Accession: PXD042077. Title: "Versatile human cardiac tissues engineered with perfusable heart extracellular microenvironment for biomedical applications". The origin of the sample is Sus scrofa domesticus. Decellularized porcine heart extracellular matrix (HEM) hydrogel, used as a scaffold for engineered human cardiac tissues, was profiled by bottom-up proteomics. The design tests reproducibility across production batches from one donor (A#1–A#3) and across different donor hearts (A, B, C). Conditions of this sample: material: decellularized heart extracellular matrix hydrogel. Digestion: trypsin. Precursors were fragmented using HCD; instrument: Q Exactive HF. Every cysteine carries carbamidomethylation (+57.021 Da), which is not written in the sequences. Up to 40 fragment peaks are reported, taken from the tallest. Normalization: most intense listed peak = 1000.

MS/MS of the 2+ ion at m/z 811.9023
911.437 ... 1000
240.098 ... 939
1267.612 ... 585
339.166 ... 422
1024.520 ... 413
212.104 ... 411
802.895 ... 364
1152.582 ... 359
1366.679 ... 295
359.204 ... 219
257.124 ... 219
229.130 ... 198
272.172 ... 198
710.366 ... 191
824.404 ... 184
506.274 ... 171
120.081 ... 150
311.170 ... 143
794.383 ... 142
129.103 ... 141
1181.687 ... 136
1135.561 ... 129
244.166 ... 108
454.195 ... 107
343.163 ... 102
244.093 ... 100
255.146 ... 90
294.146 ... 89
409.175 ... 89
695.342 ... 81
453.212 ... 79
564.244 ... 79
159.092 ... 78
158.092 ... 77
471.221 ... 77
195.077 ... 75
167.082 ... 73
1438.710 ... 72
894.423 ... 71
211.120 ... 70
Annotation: none
Shortlist: no reliable match
Precursor neutral mass: 1621.790 Da